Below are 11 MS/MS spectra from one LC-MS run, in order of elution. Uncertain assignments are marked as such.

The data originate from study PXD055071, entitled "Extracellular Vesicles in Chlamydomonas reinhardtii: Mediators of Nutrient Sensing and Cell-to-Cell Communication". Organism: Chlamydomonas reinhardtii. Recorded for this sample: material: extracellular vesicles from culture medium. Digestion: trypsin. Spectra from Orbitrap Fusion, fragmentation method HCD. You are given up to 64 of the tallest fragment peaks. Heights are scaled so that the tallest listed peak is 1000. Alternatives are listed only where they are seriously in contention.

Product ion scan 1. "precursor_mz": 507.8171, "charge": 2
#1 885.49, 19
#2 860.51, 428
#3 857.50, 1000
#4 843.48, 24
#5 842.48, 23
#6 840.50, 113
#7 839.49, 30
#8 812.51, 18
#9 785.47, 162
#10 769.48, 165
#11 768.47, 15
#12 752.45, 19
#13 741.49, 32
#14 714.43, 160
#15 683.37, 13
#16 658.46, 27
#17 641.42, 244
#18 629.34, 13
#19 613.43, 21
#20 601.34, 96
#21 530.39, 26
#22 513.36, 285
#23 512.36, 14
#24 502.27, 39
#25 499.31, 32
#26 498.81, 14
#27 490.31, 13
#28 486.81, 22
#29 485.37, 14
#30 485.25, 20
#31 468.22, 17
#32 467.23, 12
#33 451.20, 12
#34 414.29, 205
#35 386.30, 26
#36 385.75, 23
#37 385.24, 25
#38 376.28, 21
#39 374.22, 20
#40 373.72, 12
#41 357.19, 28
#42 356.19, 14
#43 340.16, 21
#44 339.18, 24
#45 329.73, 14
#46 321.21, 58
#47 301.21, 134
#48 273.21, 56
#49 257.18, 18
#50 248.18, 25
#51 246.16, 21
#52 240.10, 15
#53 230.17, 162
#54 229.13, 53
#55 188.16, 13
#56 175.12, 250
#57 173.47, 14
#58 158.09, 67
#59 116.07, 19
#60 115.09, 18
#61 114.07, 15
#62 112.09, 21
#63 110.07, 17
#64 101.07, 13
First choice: [+229.1629]-AIVQQAR 0.95
Modifications: a TMT 6/10/11-plex tag on the N-terminus; Matched intensity: 47%; Bond coverage: 6 of 6
Peak annotations: imm(Q) (101.07), imm(R-NH3) (112.09), y1-NH3 (158.09), y1 (175.12), y2-NH3 (229.13), cleaved tag (230.17), y2 (246.16), a1 (273.21), b1 (301.21), internal VQQ (356.19), y3-NH3 (357.19), y3 (374.22), a2 (386.30), b2 (414.29), y4-NH3 (485.25), a3 (485.37), precursor-H2O++ (498.81), y4 (502.27), b3 (513.36), y5 (601.34), a4 (613.43), b4 (641.42), y6 (714.43), b5-NH3 (752.45), b5 (769.48)

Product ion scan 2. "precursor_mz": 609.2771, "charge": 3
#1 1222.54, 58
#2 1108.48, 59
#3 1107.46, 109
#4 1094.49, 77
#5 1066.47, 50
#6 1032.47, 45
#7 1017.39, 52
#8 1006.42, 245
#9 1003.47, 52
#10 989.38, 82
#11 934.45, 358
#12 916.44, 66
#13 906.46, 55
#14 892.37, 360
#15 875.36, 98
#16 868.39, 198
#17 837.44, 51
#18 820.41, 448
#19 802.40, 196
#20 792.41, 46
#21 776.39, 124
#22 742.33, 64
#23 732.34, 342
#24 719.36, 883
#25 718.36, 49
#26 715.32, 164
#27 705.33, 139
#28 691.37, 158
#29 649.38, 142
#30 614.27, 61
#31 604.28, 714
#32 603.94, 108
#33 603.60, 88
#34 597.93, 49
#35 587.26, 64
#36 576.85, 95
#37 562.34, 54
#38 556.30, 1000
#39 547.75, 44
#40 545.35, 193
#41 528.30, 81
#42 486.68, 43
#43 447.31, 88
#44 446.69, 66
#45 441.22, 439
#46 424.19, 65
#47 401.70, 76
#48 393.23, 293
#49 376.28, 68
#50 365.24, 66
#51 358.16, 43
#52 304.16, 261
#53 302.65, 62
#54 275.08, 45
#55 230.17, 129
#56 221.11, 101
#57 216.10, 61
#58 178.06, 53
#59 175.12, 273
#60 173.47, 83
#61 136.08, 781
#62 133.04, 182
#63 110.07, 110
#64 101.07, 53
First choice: [+229.1629]-YYYTNC[+57.0215]QYHER 0.99
Modifications: a TMT 6/10/11-plex tag on the N-terminus and carbamidomethylation on C6; Matched intensity: 81%; Bond coverage: 10 of 10
Peak annotations: imm(Q) (101.07), imm(H) (110.07), imm(C(cam)) (133.04), imm(Y) (136.08), y1 (175.12), internal TN (216.10), y3++ (221.11), cleaved tag (230.17), internal NC[+57.0215] (275.08), y4++ (302.65), y2 (304.16), y5-NH3++ (358.16), a1 (365.24), b1 (393.23), y3-NH3 (424.19), y3 (441.22), y6++ (446.69), a2 (528.30), b2 (556.30), y4-NH3 (587.26), precursor-NH3+++ (603.60), precursor-NH3+++ iso1 (603.94), y4 (604.28), a3 (691.37), y5-NH3 (715.32), b3 (719.36), y5 (732.34), a4 (792.41), b4-H2O (802.40), b4 (820.41), y6 (892.37), a5 (906.46), b5-H2O (916.44), b5 (934.45), y7-NH3 (989.38), y7 (1006.42), b6 (1094.49), y8 (1107.46), b7 (1222.54)

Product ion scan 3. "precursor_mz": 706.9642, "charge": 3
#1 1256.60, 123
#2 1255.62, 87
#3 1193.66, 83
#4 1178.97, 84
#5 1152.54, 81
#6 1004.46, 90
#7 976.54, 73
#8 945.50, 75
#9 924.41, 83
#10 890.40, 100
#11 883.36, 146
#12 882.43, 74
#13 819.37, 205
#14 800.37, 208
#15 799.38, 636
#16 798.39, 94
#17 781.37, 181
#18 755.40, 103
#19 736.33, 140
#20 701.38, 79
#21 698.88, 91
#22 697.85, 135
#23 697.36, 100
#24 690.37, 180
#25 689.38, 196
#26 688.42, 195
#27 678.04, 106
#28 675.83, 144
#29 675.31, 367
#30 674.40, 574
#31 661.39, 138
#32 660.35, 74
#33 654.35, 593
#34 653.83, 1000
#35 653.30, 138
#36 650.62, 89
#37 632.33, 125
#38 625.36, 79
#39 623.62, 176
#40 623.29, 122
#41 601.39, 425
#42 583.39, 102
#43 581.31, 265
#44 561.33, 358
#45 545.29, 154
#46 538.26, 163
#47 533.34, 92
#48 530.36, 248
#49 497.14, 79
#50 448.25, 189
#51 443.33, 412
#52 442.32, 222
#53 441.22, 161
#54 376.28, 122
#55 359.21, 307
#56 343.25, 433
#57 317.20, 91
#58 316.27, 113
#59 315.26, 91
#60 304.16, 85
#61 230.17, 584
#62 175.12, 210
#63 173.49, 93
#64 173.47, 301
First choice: unknown

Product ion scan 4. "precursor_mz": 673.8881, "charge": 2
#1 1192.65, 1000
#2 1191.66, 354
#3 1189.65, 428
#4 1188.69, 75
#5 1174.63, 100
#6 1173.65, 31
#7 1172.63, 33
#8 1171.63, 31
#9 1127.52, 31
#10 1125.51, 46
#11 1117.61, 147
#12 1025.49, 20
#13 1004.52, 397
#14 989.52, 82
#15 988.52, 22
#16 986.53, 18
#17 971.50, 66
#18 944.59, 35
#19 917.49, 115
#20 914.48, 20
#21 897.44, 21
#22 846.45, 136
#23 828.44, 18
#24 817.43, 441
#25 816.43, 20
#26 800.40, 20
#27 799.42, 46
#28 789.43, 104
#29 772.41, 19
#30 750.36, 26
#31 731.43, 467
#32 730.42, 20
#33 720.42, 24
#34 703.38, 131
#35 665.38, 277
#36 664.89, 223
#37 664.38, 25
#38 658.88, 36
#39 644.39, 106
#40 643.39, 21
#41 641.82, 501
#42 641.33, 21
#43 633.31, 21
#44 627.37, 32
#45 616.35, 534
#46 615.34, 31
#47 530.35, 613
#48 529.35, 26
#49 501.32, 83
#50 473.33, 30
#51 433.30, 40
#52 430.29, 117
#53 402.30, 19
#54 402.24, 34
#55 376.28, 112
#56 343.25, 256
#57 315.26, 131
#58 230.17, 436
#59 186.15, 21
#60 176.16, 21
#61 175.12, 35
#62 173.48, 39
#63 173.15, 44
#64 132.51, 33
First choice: [+229.1629]-LSADSNPGK[+229.1629] 0.99
Modifications: a TMT 6/10/11-plex tag on the N-terminus and a TMT 6/10/11-plex tag on K9; Matched intensity: 59%; Bond coverage: 8 of 8
Peak annotations: cleaved tag (230.17), a1 (315.26), b1 (343.25), y1 (376.28), a2 (402.30), b2 (430.29), y2 (433.30), a3 (473.33), b3 (501.32), y3 (530.35), b4 (616.35), y4-NH3 (627.37), y4 (644.39), precursor-H2O++ (664.89), precursor-H2O++ iso1 (665.38), b5 (703.38), y5 (731.43), a6 (789.43), b6-H2O (799.42), b6-NH3 (800.40), b6 (817.43), y6-H2O (828.44), y6 (846.45), b7 (914.48), y7 (917.49), b8 (971.50), y8 (1004.52)

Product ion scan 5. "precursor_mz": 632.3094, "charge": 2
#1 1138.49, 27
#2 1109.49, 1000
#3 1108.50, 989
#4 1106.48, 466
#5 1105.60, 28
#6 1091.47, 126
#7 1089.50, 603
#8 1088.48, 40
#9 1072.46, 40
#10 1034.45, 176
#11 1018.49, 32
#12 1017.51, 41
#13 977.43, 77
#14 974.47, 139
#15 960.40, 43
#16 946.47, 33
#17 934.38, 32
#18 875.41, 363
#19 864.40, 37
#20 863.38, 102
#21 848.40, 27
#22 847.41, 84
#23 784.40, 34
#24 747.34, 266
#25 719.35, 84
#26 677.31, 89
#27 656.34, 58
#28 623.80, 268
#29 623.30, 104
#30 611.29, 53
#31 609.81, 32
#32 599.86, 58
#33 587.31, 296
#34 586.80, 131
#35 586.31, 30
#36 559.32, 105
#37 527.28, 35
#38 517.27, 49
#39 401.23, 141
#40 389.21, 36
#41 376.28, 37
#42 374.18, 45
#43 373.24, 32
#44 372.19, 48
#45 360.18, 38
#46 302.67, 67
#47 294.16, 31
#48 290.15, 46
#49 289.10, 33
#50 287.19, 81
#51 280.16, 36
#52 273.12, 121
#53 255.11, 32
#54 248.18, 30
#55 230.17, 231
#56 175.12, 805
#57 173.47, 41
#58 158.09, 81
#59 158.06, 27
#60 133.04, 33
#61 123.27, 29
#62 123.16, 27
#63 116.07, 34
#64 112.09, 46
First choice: [+229.1629]-GNWC[+57.0215]QVDR 0.98
Modifications: a TMT 6/10/11-plex tag on the N-terminus and carbamidomethylation on C4; Matched intensity: 53%; Bond coverage: 7 of 7
Peak annotations: imm(R-NH3) (112.09), imm(C(cam)) (133.04), y1-NH3 (158.09), y1 (175.12), cleaved tag (230.17), y2-NH3 (273.12), b1 (287.19), internal C[+57.0215]Q (289.10), y2 (290.15), y3-NH3 (372.19), a2 (373.24), y3 (389.21), b2 (401.23), y4 (517.27), a3 (559.32), b3 (587.31), precursor-H2O++ (623.30), precursor-NH3++ (623.80), y5 (677.31), a4 (719.35), b4 (747.34), a5 (847.41), y6 (863.38), b5 (875.41), y7-NH3 (960.40), b6 (974.47), y7 (977.43), b7-NH3 (1072.46), b7 (1089.50)

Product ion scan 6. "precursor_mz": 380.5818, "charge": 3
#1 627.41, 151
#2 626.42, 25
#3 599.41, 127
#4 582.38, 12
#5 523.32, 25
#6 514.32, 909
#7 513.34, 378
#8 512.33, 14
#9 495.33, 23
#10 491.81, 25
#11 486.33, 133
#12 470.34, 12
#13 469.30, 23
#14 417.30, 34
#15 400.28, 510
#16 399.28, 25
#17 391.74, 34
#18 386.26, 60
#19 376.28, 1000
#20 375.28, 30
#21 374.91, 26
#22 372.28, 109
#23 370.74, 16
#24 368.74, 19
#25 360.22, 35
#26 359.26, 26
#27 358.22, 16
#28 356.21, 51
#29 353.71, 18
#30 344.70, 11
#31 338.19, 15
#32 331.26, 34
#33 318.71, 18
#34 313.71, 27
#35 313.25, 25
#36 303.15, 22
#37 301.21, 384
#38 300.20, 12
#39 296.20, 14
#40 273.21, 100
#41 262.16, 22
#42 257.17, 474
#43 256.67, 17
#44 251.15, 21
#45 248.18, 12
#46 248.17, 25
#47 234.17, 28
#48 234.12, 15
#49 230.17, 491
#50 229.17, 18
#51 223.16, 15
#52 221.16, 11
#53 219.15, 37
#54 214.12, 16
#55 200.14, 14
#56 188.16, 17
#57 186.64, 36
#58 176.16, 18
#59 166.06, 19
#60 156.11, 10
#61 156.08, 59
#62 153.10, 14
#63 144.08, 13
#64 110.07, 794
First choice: no confident match

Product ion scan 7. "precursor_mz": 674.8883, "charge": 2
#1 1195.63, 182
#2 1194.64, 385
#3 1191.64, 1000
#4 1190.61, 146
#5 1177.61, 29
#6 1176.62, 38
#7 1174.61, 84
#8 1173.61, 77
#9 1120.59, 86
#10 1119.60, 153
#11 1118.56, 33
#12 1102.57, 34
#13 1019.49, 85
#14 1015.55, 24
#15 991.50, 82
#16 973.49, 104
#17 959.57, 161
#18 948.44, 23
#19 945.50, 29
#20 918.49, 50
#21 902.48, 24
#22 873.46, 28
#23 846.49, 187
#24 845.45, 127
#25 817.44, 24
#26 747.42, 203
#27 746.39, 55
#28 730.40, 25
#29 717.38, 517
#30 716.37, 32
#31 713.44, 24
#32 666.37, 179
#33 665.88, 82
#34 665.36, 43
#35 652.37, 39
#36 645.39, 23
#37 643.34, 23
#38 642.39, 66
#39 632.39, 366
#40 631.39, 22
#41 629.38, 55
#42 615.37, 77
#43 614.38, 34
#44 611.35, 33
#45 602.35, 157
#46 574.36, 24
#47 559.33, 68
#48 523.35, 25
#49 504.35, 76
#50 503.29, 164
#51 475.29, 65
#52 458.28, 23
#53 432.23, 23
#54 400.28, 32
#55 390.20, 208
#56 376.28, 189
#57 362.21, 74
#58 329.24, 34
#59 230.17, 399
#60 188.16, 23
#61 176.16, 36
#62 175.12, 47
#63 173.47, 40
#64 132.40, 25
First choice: [+229.1629]-C[+57.0215]LVDQQK[+229.1629] 0.95
Modifications: a TMT 6/10/11-plex tag on the N-terminus, carbamidomethylation on C1 and a TMT 6/10/11-plex tag on K7; Matched intensity: 49%; Bond coverage: 6 of 6
Peak annotations: cleaved tag (230.17), a1 (362.21), y1 (376.28), b1 (390.20), a2 (475.29), b2 (503.29), a3 (574.36), b3 (602.35), y3-NH3 (615.37), y3 (632.39), precursor-H2O++ (665.88), precursor-NH3++ (666.37), b4 (717.38), y4-NH3 (730.40), y4 (747.42), a5 (817.44), b5 (845.45), y5 (846.49), a6 (945.50), y6 (959.57), b6 (973.49)

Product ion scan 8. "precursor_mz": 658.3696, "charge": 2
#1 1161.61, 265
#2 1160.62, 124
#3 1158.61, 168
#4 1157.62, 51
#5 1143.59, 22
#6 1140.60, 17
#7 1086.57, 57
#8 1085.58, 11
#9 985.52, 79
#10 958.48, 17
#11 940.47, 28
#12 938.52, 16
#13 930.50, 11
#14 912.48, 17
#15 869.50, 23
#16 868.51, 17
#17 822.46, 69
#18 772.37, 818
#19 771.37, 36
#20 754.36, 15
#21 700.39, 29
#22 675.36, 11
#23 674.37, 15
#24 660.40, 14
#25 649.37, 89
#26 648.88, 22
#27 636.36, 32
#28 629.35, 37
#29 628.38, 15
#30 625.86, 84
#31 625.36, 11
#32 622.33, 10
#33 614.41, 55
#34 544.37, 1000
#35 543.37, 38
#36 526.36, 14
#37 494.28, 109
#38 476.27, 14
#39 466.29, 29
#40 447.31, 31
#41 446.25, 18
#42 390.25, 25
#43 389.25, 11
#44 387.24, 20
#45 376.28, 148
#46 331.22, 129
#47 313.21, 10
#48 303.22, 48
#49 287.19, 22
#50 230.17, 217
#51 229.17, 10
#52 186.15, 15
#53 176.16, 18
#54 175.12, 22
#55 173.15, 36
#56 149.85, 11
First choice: [+229.1629]-TYYDPAK[+229.1629] 0.70; other 0.30
Peak annotations: cleaved tag (230.17), a1 (303.22), b1 (331.22), y1 (376.28), y2 (447.31), a2 (466.29), b2-H2O (476.27), b2 (494.28), y3-H2O (526.36), y3 (544.37), a3 (629.35), precursor-H2O++ (649.37), b4-H2O (754.36), b4 (772.37), y5 (822.46), b6 (940.47), y6 (985.52)

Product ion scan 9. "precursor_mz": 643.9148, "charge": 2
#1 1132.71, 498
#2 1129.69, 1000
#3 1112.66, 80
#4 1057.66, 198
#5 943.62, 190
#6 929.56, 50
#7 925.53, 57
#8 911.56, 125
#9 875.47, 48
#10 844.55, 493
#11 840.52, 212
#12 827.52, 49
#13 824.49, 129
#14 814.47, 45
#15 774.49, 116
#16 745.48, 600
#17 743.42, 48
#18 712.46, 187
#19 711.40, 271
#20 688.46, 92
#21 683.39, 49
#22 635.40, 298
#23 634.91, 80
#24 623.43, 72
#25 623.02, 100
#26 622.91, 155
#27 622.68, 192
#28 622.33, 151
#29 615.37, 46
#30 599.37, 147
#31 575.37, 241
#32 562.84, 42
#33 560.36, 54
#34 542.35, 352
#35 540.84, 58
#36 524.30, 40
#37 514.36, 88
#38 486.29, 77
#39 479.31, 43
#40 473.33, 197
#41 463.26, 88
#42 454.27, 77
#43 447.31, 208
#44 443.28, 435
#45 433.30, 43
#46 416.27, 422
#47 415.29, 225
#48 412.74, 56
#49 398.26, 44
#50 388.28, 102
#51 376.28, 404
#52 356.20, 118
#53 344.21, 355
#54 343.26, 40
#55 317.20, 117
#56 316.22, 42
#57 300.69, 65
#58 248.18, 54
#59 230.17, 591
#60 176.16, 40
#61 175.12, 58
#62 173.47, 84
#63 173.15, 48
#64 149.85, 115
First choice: [+229.1629]-NVVGLQAK[+229.1629] 0.98
Modifications: a TMT 6/10/11-plex tag on the N-terminus and a TMT 6/10/11-plex tag on K8; Matched intensity: 50%; Bond coverage: 7 of 7
Peak annotations: cleaved tag (230.17), a1 (316.22), b1 (344.21), y1 (376.28), a2 (415.29), b2 (443.28), y2 (447.31), a3 (514.36), b3 (542.35), y3 (575.37), b4 (599.37), precursor-H2O++ (634.91), precursor-NH3++ (635.40), y4 (688.46), b5 (712.46), y5 (745.48), y6-NH3 (827.52), b6 (840.52), y6 (844.55), b7 (911.56), y7 (943.62)

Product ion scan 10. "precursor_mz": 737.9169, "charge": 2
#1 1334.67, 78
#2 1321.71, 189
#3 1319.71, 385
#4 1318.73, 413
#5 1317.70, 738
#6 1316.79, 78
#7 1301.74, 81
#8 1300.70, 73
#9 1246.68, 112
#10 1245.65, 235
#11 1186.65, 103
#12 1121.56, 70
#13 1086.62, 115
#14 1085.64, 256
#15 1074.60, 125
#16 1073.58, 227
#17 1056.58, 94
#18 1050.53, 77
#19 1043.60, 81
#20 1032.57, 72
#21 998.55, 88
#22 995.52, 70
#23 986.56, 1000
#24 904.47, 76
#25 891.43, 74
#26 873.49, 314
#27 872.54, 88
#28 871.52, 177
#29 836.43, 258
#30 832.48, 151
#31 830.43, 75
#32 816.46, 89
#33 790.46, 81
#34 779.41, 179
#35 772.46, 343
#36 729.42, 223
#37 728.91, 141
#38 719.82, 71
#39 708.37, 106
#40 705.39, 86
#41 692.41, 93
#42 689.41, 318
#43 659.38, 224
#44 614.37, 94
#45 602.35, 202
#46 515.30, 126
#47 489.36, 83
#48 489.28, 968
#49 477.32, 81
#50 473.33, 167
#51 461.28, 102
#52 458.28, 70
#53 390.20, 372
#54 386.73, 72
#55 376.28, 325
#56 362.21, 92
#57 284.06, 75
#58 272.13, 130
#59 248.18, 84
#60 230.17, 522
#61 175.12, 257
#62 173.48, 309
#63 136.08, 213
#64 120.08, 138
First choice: [+229.1629]-C[+57.0215]VLGLVDSINR 0.99
Modifications: a TMT 6/10/11-plex tag on the N-terminus and carbamidomethylation on C1; Matched intensity: 47%; Bond coverage: 10 of 10
Peak annotations: y1 (175.12), cleaved tag (230.17), y2-NH3 (272.13), a1 (362.21), b1 (390.20), a2 (461.28), b2 (489.28), b3 (602.35), b4 (659.38), precursor-H2O++ (728.91), precursor-NH3++ (729.42), b5 (772.46), y7 (816.46), b6 (871.52), y8 (873.49), b7 (986.56), b8 (1073.58), y10 (1085.64), b9 (1186.65), b10 (1300.70)

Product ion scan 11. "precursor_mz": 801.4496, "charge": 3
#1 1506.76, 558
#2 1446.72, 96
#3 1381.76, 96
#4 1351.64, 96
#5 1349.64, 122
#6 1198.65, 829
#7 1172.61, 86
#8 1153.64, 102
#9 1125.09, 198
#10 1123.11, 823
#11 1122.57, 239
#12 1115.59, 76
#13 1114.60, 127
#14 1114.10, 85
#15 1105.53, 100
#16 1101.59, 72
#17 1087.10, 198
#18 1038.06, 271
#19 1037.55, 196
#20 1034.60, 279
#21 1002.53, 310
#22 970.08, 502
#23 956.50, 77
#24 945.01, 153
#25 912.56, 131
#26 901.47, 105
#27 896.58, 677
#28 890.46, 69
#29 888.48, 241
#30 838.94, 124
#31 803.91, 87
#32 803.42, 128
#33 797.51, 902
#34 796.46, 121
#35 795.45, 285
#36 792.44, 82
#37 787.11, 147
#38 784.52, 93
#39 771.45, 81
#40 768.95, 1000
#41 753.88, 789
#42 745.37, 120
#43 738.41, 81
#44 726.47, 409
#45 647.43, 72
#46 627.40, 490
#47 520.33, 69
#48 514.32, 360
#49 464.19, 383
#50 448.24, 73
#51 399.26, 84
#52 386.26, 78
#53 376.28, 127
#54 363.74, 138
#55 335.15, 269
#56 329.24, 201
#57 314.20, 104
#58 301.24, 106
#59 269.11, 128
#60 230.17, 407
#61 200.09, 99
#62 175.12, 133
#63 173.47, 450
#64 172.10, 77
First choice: [+229.1629]-VGQLVAVPTSVWK[+229.1629]DEC[+57.0215]R 0.99
Modifications: a TMT 6/10/11-plex tag on the N-terminus, a TMT 6/10/11-plex tag on K13 and carbamidomethylation on C16; Matched intensity: 56%; Bond coverage: 12 of 16
Peak annotations: y1 (175.12), cleaved tag (230.17), a1 (301.24), b1 (329.24), y2 (335.15), b2 (386.26), y3 (464.19), b3 (514.32), b4 (627.40), b5 (726.47), y10-NH3++ (745.37), y10++ (753.88), precursor-H2O+++ (795.45), b6 (797.51), y11++ (803.42), y12++ (838.94), y13++ (888.48), b7 (896.58), b13++ (912.56), y14++ (945.01), b14++ (970.08), b15++ (1034.60), y16++ (1037.55), y16++ iso1 (1038.06), y6-NH3 (1105.53), y6 (1122.57), y10 (1506.76)